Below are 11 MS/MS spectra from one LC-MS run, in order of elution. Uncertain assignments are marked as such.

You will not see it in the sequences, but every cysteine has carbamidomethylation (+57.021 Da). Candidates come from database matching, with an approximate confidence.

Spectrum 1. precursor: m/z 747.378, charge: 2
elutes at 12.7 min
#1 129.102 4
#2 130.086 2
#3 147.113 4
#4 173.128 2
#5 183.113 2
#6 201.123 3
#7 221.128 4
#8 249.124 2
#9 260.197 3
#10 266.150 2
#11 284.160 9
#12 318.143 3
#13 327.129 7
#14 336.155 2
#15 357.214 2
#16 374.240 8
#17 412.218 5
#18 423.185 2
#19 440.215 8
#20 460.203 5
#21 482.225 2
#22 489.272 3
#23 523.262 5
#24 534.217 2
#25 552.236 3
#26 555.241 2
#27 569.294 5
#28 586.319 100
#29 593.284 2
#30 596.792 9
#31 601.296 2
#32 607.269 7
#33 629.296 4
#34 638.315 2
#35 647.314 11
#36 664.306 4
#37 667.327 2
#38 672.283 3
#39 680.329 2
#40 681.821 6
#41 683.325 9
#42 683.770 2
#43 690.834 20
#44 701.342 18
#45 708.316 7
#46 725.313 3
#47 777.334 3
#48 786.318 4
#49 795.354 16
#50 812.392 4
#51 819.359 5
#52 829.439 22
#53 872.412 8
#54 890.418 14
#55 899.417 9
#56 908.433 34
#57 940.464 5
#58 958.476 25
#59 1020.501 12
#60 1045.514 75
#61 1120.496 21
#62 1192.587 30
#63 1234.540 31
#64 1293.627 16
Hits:
1. ISTFSEKDPN(deam)NIK, probability 98%
Bonds covered: 12 of 12
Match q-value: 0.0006
Residues whose order the peaks leave open: none
Interpreted peaks: 129.102 is y1-18, 130.086 is y1-17, 147.113 is y1, 173.128 is a2, 183.113 is b2-18, 201.123 is b2, 221.128 is internal TF-28, 249.124 is internal TF, 260.197 is y2, 284.160 is b3-18, 318.143 is internal STF-18, 327.129 is internal PN(deam)N, 336.155 is internal STF, 357.214 is y3-17, 374.240 is y3, 423.185 is internal STFS, 440.215 is internal PN(deam)NI, 460.203 is internal SEKD, 489.272 is y4, 523.262 is y9(2+), 569.294 is y5-17, 586.319 is y5, 596.792 is y10(2+), 638.315 is y11-18(2+), 647.314 is y11(2+), 681.821 is y12-18(2+), 683.325 is y6-18, 690.834 is y12(2+), 701.342 is y6, 829.439 is y7, 890.418 is b8-18, 908.433 is b8, 940.464 is y8-18, 958.476 is y8, 1045.514 is y9, 1120.496 is b10, 1192.587 is y10, 1234.540 is b11, 1293.627 is y11

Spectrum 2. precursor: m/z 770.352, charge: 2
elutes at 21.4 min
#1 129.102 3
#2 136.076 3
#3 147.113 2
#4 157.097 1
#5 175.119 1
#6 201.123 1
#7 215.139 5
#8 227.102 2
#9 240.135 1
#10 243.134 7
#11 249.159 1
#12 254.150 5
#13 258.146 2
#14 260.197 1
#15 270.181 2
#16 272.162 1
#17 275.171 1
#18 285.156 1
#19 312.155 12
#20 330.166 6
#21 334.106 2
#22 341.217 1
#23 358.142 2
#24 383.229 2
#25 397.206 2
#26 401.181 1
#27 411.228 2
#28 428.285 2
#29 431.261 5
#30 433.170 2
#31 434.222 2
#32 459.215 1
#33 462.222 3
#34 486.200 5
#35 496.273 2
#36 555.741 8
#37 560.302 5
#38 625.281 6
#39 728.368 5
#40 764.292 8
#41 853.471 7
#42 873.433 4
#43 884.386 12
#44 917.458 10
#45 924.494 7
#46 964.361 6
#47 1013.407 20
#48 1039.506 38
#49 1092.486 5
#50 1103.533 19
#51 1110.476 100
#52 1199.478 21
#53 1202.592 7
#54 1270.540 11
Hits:
1. LESVPEMQYDAEK at M+1, probability 99%
Bonds covered: 7 of 12
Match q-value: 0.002
Residues whose order the peaks leave open: L1-E2, P5-E6, M7-Q8, D10-E12
Interpreted peaks: 129.102 is y1-18, 136.076 is imm. Y, 147.113 is y1, 215.139 is a2, 227.102 is internal PE, 243.134 is b2, 258.146 is y2-18, 312.155 is b3-18, 330.166 is b3, 358.142 is internal PEM, 411.228 is b4-18, 462.222 is y4, 486.200 is internal PEMQ, 555.741 is y9(2+), 625.281 is y5, 764.292 is internal PEMQYD, 884.386 is y7, 1110.476 is y9

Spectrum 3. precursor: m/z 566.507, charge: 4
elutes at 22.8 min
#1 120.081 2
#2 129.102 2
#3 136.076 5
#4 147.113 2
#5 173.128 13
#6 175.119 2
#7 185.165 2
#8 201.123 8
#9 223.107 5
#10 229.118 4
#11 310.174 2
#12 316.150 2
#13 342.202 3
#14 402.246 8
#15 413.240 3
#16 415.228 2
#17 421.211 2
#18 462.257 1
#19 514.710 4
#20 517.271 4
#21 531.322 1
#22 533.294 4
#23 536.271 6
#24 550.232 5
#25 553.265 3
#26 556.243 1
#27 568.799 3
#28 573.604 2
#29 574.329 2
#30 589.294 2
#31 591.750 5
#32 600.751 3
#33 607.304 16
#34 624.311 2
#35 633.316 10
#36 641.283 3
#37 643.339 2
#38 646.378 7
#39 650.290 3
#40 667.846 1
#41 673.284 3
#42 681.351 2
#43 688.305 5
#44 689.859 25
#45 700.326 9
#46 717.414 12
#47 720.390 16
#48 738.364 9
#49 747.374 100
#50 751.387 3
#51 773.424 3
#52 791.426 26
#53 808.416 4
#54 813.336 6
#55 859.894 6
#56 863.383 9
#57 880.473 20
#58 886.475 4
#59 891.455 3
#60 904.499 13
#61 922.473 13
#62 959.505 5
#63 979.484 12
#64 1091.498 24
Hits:
1. TVN(deam)NDHDRFQATYFDQYK, probability 85%
2. TVNN(deam)DHDRFQATYFDQYK, probability 10%
Bonds covered: 9 of 17
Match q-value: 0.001
Residues whose order the peaks leave open: T1-V2, N4-D5, H6-A11, D15-Q16
Interpreted peaks (best match): 120.081 is imm. F, 129.102 is y1-18, 136.076 is imm. Y, 147.113 is y1, 173.128 is a2, 201.123 is b2, 310.174 is y2, 316.150 is b3, 421.211 is y3-17, 553.265 is y4, 573.604 is y13(3+), 641.283 is b11-18(2+), 650.290 is b11(2+), 688.305 is y16(3+), 700.326 is y5, 859.894 is y13(2+), 863.383 is y6

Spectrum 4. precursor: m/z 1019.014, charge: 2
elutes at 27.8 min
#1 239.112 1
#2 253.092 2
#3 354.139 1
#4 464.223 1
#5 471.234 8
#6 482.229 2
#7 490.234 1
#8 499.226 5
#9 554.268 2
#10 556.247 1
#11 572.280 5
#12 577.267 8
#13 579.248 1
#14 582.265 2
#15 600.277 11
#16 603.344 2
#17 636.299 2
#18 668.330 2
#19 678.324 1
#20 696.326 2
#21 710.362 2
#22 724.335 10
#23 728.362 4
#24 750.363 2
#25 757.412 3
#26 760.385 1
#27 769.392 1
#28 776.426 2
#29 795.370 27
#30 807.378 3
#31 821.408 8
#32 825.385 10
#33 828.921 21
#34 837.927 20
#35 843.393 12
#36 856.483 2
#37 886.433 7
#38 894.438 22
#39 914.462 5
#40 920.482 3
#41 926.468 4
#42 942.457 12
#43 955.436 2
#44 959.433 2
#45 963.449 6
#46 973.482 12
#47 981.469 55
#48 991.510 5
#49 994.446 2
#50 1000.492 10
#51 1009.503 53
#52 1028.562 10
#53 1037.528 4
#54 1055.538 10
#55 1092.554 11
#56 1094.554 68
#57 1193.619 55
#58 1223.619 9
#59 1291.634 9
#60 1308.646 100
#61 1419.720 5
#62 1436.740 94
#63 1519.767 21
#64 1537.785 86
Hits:
1. FVDHTKDVLSVAFSSNNR at M+1, probability 99%
Bonds covered: 12 of 17
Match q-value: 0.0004
Residues whose order the peaks leave open: F1-D3, S15-R18
Interpreted peaks: 239.112 is internal HT, 253.092 is internal DH, 354.139 is internal DHT, 471.234 is a4, 482.229 is y9-18(2+), 490.234 is y4, 499.226 is b4, 572.280 is a5, 577.267 is y5, 582.265 is b5-18, 600.277 is b5, 710.362 is b6-18, 724.335 is y6, 728.362 is b6, 760.385 is y14-18(2+), 769.392 is y14(2+), 795.370 is y7, 825.385 is b7-18, 828.921 is y15-18(2+), 837.927 is y15(2+), 843.393 is b7, 886.433 is y16-18(2+), 894.438 is y8, 914.462 is a8, 942.457 is b8, 963.449 is y9-18, 981.469 is y9, 1009.503 is precursor-18(2+), 1037.528 is b9-18, 1055.538 is b9, 1094.554 is y10, 1193.619 is y11, 1291.634 is y12-17, 1308.646 is y12, 1419.720 is y13-17, 1436.740 is y13, 1519.767 is y14-18, 1537.785 is y14

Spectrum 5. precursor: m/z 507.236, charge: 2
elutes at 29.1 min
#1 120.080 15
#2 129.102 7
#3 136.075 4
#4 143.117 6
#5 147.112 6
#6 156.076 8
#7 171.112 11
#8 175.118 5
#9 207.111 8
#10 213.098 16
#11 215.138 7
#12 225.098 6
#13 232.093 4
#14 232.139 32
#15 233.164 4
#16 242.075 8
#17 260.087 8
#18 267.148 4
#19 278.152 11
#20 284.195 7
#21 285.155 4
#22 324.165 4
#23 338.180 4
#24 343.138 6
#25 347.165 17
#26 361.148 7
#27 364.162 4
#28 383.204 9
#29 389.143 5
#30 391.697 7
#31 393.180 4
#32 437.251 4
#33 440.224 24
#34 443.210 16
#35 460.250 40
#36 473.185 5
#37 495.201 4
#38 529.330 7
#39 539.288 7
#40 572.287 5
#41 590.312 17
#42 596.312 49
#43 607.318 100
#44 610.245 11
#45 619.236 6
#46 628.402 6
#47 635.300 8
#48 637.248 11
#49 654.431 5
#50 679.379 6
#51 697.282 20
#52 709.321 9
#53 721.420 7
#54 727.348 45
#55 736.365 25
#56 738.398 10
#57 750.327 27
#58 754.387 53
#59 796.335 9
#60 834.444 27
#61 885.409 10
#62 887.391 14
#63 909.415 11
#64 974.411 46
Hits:
1. DGSFFIN(deam)GR, probability 99%
Bonds covered: 6 of 8
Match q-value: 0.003
Residues whose order the peaks leave open: D1-S3
Interpreted peaks: 120.080 is imm. F, 175.118 is y1, 232.093 is a3, 232.139 is y2, 242.075 is b3-18, 260.087 is b3, 347.165 is y3, 389.143 is b4-18, 460.250 is y4, 607.318 is y5, 754.387 is y6

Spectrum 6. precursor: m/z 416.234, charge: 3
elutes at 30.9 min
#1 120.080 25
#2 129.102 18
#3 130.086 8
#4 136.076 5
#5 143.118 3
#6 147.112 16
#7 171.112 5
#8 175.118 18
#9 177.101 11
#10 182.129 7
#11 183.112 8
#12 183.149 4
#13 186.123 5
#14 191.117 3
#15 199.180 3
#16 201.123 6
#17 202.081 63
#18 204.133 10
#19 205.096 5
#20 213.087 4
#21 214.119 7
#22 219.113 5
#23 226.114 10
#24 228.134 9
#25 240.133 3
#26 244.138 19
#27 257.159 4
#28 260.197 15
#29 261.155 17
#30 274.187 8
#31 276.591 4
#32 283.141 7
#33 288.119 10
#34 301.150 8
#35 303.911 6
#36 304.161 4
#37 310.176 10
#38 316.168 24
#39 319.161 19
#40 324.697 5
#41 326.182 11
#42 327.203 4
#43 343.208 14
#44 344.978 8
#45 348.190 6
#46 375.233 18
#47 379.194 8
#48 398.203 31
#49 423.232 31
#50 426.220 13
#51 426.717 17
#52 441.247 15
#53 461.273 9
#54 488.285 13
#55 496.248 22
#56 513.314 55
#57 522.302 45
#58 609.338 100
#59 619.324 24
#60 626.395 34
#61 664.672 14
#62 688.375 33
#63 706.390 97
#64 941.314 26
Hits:
1. QVVNVPSFTVR at M+1, probability 98%
Bonds covered: 9 of 10
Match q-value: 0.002
Residues whose order the peaks leave open: Q1-V2
Interpreted peaks: 120.080 is imm. F, 175.118 is y1, 228.134 is b2, 257.159 is y2-17, 274.187 is y2, 310.176 is b3-17, 327.203 is b3, 348.190 is internal FTV, 375.233 is y3, 398.203 is internal NVPS, 423.232 is b4-18, 441.247 is b4, 522.302 is y4, 609.338 is y5, 688.375 is y6-18, 706.390 is y6

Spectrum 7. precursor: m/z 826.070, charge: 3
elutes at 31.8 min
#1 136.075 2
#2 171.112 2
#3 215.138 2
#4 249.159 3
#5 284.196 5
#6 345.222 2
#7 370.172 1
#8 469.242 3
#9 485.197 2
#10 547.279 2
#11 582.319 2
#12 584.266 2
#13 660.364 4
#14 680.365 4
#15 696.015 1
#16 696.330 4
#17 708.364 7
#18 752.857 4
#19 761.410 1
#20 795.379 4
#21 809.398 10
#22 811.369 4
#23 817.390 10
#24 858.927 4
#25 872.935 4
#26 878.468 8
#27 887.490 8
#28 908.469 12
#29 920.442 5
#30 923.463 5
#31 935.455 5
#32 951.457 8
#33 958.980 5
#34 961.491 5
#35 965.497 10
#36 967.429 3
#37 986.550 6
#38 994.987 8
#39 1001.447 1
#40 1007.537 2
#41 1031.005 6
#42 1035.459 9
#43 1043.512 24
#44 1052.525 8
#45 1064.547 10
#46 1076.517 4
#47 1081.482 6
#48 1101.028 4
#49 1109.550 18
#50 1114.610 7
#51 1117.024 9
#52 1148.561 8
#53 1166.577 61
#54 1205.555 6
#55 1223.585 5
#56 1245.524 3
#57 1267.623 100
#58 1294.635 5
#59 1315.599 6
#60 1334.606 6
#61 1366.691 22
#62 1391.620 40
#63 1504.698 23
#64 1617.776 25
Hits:
1. LEGDGSATANDSDKQVNLLSDLGR at M+1, probability 90%
Bonds covered: 11 of 23
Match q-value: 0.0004
Residues whose order the peaks leave open: L1-E2, G3-D4, G5-S6, A9-K14, N17-L18, S20-D21, L22-R24
Interpreted peaks: 215.138 is a2, 345.222 is y3, 547.279 is y5, 660.364 is y6, 872.935 is y16(2+), 887.490 is y8, 923.463 is y17(2+), 958.980 is y18(2+), 986.550 is y9, 1031.005 is y20(2+), 1114.610 is y10, 1117.024 is y22(2+)

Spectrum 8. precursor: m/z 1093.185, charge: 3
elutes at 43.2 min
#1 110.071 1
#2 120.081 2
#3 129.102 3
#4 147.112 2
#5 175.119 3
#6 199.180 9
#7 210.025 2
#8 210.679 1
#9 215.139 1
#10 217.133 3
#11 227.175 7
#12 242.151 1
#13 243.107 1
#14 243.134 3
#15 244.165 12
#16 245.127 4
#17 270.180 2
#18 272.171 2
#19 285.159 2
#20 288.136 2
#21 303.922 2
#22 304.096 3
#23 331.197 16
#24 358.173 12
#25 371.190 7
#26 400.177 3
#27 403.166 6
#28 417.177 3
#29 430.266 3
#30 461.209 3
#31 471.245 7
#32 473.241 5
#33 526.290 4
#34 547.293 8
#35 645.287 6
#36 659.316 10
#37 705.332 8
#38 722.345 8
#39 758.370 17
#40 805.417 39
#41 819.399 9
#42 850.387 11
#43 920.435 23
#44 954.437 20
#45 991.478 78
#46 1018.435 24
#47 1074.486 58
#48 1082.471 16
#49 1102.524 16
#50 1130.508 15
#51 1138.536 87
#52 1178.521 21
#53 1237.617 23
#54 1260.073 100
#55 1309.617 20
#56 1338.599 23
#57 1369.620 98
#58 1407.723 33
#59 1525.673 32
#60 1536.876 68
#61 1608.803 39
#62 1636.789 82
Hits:
1. ILEDMGVLQELKDNNECHFADNGGFVSPK at M+1, probability 90%
Bonds covered: 13 of 28
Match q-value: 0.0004
Residues whose order the peaks leave open: E3-D4, M5-G6, L8-L11, K12-H18, N22-F25
Interpreted peaks: 110.071 is imm. H, 120.081 is imm. F, 129.102 is y1-18, 147.112 is y1, 199.180 is a2, 215.139 is internal LE-28, 227.175 is b2, 242.151 is internal LQ, 243.134 is internal LE, 244.165 is y2, 270.180 is internal GVL, 288.136 is internal MGV, 304.096 is internal DMG, 331.197 is y3, 358.173 is internal KDN, 371.190 is internal LQE, 403.166 is internal DMGV, 430.266 is y4, 471.245 is b4, 659.316 is b6, 758.370 is b7, 805.417 is y8, 920.435 is y9, 991.478 is y10, 1018.435 is y18(2+), 1130.508 is y20-18(2+), 1138.536 is y11, 1260.073 is y22(2+), 1309.617 is y23(2+), 1525.673 is y27(2+)

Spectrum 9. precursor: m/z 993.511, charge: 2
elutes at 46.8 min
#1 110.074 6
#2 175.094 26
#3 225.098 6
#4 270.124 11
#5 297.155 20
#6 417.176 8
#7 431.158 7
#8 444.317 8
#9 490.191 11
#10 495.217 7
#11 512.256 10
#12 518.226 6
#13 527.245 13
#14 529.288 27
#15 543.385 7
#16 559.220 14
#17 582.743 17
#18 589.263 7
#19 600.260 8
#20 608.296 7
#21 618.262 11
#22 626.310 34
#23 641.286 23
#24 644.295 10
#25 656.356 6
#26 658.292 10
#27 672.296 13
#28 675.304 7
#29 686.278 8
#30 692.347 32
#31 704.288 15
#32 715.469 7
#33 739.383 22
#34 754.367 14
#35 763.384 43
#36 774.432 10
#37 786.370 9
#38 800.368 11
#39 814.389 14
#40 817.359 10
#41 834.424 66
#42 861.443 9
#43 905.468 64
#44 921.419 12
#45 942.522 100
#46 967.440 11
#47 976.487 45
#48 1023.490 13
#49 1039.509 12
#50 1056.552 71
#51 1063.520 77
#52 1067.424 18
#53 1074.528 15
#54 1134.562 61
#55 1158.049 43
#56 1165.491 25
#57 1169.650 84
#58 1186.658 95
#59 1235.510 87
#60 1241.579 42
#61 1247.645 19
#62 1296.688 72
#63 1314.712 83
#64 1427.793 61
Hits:
1. M(ox)DPAQIQN(deam)DIQTAVALLK, probability 50%
2. M(ox)DPAQIQNDIQ(deam)TAVALLK, probability 5%
3. MDP(ox)AQIQN(deam)DIQTAVALLK, probability 5%
Interpreted peaks (best match): 297.155 is internal PAQ, 431.158 is b4, 444.317 is y4, 495.217 is b5-64, 543.385 is y5, 559.220 is b5, 672.296 is b6, 715.469 is y7, 800.368 is b7, 1169.650 is y11-17, 1186.658 is y11, 1314.712 is y12, 1427.793 is y13

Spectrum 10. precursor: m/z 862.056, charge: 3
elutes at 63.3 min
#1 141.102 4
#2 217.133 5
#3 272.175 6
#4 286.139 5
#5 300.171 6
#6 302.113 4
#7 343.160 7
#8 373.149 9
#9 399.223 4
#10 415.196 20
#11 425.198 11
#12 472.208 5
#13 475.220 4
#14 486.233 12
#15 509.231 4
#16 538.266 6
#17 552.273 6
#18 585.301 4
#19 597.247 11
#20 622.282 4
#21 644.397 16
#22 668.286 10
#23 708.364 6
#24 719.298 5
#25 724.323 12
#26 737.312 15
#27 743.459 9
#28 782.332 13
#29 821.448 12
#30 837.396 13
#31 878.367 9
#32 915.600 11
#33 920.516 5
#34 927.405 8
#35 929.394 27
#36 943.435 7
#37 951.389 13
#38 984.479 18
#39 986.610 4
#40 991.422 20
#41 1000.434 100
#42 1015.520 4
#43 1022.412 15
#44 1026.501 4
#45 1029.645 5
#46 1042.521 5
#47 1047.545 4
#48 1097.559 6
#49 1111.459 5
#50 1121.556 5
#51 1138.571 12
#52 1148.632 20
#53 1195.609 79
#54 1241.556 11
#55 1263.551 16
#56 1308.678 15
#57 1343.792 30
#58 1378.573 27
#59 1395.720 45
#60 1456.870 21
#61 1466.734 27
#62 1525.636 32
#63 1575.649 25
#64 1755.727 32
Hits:
1. LWDAVPFTEFDLQAFNAGDYDK, carrying a sodium ion in place of a proton (+21.982 Da) at an undetermined site, probability 90%
Interpreted peaks: 272.175 is a2, 286.139 is internal DAV, 300.171 is b2, 373.149 is internal WDA, 415.196 is b3, 425.198 is y3, 486.233 is b4, 585.301 is b5, 597.247 is y5, 622.282 is internal PFTEF, 668.286 is y6, 782.332 is y7, 878.367 is y15(2+), 929.394 is y8, 991.422 is y17-18(2+), 1000.434 is y9, 1111.459 is y10-17, 1241.556 is y11, 1378.573 is y12, 1525.636 is y13, 1755.727 is y15

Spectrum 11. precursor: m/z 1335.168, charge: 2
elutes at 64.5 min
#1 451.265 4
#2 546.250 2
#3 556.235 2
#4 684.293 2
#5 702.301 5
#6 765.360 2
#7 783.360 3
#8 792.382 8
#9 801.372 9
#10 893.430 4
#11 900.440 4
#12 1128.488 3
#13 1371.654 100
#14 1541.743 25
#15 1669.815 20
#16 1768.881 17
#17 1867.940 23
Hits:
1. N(deam)GGSSGLQVVVQGIPFSFTPEDLYR at M+1, probability 85%
Bonds covered: 9 of 24
Residues whose order the peaks leave open: N1-Q8, G13-I14, P15-F18, P20-D22, L23-R25
Interpreted peaks: 451.265 is y3, 556.235 is b7-18, 684.293 is b8-18, 702.301 is b8, 783.360 is b9-18, 792.382 is y6, 801.372 is b9, 893.430 is y7, 900.440 is b10, 1371.654 is y11, 1541.743 is y13, 1669.815 is y14, 1768.881 is y15, 1867.940 is y16

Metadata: The sample analysed here came from Polytomella sp. SAG 198.80. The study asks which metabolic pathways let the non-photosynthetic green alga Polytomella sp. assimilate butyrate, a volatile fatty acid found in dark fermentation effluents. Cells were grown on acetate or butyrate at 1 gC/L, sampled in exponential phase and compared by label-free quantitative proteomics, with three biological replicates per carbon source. Recorded for this sample: strain: SAG 198.80; material: cells; medium: HBP medium with butyrate (1 gC/L); time: exponential growth phase. The proteins were cleaved with trypsin. The experiment used Q Exactive HF as its mass spectrometer.